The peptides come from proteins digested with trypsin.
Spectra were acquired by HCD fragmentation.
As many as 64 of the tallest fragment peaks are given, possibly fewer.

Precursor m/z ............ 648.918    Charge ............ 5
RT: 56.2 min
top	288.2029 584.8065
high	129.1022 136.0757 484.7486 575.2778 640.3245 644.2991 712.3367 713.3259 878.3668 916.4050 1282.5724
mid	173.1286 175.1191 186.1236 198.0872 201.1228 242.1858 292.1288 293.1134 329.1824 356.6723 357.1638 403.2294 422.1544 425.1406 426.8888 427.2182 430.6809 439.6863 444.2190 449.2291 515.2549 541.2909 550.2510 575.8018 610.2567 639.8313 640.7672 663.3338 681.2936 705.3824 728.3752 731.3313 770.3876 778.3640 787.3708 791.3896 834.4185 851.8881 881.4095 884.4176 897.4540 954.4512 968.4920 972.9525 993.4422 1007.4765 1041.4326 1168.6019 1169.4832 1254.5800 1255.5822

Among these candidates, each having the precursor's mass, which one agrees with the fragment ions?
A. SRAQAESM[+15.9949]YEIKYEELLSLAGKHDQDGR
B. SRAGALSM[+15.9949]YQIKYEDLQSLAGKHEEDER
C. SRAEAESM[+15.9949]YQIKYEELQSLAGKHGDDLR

SRAEAESM[+15.9949]YQIKYEELQSLAGKHGDDLR, candidate C.

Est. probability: 99%
Fragment assignments: 136.0757 [imm Y] | 173.1286 [int(SL-CO)] | 175.1191 [y1] | 186.1236 [int(GK)] | 201.1228 [int(SL)] | 242.1858 [int(IK)] | 288.2029 [y2] | 292.1288 [int(YQ)] | 293.1134 [int(YE)] | 329.1824 [int(LQS)] | 356.6723 [y6^2] | 357.1638 [b7-H2O^2] | 403.2294 [y3] | 422.1544 [int(YEE)] | 425.1406 [int(HGDD)] | 430.6809 [b8-H2O^2] | 439.6863 [b8^2] | 444.2190 [b4] | 449.2291 [y8^2] | 484.7486 [y9^2] | 515.2549 [b5] | 541.2909 [y10^2] | 550.2510 [int(KYEE)] | 575.2778 [y5] | 575.8018 [y11-H2O^2] | 584.8065 [y11^2] | 639.8313 [y12-H2O^2] | 640.3245 [y12-NH3^2] | 644.2991 [b6] | 705.3824 [y13^2] | 712.3367 [y6] | 713.3259 [b7-H2O] | 731.3313 [b7] | 778.3640 [b13-H2O^2] | 787.3708 [b13^2] | 834.4185 [y15^2] | 851.8881 [b14^2] | 878.3668 [b8] | 897.4540 [y8] | 916.4050 [b15^2] | 968.4920 [y9] | 972.9525 [b16^2] | 1041.4326 [b9] | 1168.6019 [y11] | 1169.4832 [b10] | 1254.5800 [a11] | 1255.5822 [a11 13C] | 1282.5724 [b11]